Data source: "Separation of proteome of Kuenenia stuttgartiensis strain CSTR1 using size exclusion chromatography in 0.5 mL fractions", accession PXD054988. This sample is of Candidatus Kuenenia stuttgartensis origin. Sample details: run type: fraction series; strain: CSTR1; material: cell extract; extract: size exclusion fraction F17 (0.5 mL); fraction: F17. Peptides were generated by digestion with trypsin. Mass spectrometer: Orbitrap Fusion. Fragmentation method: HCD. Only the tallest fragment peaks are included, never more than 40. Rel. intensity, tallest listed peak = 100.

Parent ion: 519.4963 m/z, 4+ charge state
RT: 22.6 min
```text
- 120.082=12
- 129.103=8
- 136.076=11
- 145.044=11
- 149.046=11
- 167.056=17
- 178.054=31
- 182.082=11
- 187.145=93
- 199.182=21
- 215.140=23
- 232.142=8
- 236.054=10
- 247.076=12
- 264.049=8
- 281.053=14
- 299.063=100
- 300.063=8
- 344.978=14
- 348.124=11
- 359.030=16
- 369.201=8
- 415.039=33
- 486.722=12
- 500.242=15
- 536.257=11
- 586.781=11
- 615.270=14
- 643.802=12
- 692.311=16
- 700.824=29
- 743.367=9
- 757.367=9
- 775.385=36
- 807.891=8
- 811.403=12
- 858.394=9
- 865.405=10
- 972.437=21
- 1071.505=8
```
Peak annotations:
  232.142 y2+
  369.201 y3+
  500.242 y4+
  615.270 y5+
  743.367 y6+
  858.394 y7+
  972.437 y8+
  486.722 y8++
  1071.505 y9+
  536.257 y9++
  586.781 y10++
  643.802 y11++
  700.824 y12++
  757.367 y13++
  807.891 y14++
  865.405 y15++
  215.140 b2+
  692.311 y12-NH3++
  187.145 a2+
  247.076 internal-MD
  348.124 internal-MDT
Shortlist: {"TLMDTINNTVNDKDMHGR": 0.99}
PTMs: none
Calculated mass: 2073.9572 Da
Mass error: -0.5 ppm
Share of listed intensity explained: 48%
Cleavages seen: 15 of 17
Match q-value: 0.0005
Stretches of unproven order: T1-L2, G17-R18